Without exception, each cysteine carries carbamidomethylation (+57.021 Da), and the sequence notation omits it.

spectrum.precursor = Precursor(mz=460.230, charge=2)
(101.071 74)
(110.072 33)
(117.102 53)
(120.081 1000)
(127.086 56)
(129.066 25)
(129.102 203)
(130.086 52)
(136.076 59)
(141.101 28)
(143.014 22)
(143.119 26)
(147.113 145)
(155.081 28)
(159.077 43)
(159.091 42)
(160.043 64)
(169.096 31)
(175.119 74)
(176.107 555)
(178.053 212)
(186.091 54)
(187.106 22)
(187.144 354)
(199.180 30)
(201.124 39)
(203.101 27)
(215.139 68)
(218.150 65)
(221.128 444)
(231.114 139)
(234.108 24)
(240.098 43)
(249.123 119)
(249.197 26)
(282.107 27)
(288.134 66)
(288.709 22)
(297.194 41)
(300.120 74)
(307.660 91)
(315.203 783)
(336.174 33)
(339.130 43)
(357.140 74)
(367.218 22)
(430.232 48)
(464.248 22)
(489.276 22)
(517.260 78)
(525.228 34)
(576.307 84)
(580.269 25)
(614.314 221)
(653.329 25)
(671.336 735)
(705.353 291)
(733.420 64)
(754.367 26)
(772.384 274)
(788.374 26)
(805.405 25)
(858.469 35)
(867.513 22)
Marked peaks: 147.113 [y1], 218.150 [y2], 315.203 [y3], 430.232 [y4], 517.260 [y5], 614.314 [y6], 307.660 [y6 2+], 671.336 [y7], 336.174 [y7 2+], 772.384 [y8], 249.123 [b2], 129.102 [y1-H2O], 130.086 [y1-NH3], 201.124 [y2-NH3], 297.194 [y3-H2O], 653.329 [y7-H2O], 754.367 [y8-H2O], 231.114 [b2-H2O], 288.134 [b3-H2O], 221.128 [a2], 127.086 [internal-GP-CO], 141.101 [internal-PA-CO], 155.081 [internal-GP], 159.077 [internal-TG], 169.096 [internal-PA], 282.107 [internal-PSD-H2O], 300.120 [internal-PSD], 357.140 [internal-GPSD], 120.081 [immonium F]
Proposed sequence: FTGPSDPAK
Assignment confidence: 0.99
Mods: none
Chemical formula: C41H62N10O14
Calculated mass: 918.4447 Da
Explained intensity: 66%
Bonds covered: 8 of 8
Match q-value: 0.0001
Neutral mass: 918.445 Da
Residues the ladder does not order: none

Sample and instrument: Proteolysis was carried out with trypsin. Fragmentation by HCD; spectra measured on Q Exactive.